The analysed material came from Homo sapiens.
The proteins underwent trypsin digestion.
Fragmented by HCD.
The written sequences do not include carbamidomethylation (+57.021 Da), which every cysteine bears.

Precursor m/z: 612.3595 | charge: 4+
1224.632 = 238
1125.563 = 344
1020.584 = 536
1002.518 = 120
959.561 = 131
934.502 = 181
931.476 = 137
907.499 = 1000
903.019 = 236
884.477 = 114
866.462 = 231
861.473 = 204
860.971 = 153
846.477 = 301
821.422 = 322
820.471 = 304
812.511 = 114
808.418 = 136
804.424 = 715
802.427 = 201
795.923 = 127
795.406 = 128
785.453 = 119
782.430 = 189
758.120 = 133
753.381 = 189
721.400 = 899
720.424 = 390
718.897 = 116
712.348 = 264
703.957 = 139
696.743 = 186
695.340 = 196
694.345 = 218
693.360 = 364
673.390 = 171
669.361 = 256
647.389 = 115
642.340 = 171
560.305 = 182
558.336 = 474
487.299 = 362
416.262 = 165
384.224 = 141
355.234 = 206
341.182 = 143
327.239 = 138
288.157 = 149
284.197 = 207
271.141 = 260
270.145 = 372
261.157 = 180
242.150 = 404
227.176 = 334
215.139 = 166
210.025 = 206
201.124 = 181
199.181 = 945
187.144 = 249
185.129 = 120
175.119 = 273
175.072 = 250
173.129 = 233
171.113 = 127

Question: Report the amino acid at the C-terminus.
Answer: Arginine, R.

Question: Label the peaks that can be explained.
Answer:
y1+	175.119
y3+	416.262
y4+	487.299
y5+	558.336
y6+	721.400
y7+	820.471
y8+	907.499
y9+	1020.584
y14++	782.430
y15++	846.477
y16++	903.019
y17++	959.561
y19+++	696.743
y20+++	720.424
y21+++	758.120
b2+	175.072
b3+	288.157
b3-H2O+	270.145
b4-H2O+	341.182
internal IAG	242.150
internal GLL	284.197
internal IAGL	355.234
internal AALQ	384.224

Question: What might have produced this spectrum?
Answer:
1. SSIAGLLLKATNEKLSVYAALQR (confidence 0.90)

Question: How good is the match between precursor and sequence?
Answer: +5.5 ppm, based on a calculated m/z of 612.3562.

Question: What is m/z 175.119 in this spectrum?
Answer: You are looking at y1+ at m/z 175.119, which corresponds to the last residue (R), charge 1+.